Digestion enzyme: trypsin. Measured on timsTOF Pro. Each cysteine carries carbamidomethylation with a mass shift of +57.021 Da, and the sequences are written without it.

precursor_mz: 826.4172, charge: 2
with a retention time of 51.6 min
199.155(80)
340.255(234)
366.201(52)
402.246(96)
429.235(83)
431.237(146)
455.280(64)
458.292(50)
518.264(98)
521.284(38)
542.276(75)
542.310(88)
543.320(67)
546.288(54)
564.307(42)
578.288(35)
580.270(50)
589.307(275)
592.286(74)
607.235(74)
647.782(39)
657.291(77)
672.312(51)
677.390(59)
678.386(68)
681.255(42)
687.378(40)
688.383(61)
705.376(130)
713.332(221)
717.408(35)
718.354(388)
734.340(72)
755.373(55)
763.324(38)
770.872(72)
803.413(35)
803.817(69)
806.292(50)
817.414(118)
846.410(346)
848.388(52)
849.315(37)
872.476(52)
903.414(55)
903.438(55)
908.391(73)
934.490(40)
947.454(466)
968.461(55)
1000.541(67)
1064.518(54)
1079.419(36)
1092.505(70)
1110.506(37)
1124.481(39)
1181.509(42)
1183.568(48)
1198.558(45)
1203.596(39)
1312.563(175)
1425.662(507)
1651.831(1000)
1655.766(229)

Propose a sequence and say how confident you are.
ILLDSYTQEASAGGAR
Estimated probability: 0.99

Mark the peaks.
431.237 (y5) | 518.264 (y6) | 589.307 (y7) | 718.354 (y8) | 846.410 (y9) | 947.454 (y10) | 1110.506 (y11) | 1312.563 (y13) | 1425.662 (y14) | 713.332 (y14²⁺) | 340.255 (b3) | 455.280 (b4) | 542.310 (b5) | 705.376 (b6) | 934.490 (b8) | 1092.505 (y11-H2O) | 647.782 (y13-H2O²⁺) | 687.378 (b6-H2O) | 1203.596 (b11-H2O) | 677.390 (a6) | 817.414 (p-H2O²⁺) | 1651.831 (p) | 429.235 (LLDS internal)

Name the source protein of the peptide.
Fjo24 (fjo24, Q8KRM9), residues 750 to 765 (not unique: other genes encoding it, 1).

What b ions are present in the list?
b3, b4, b5, b6 and b8.

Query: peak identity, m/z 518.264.
The signal at m/z 518.264 is annotated y6: the last 6 residues (SAGGAR), charge 1+.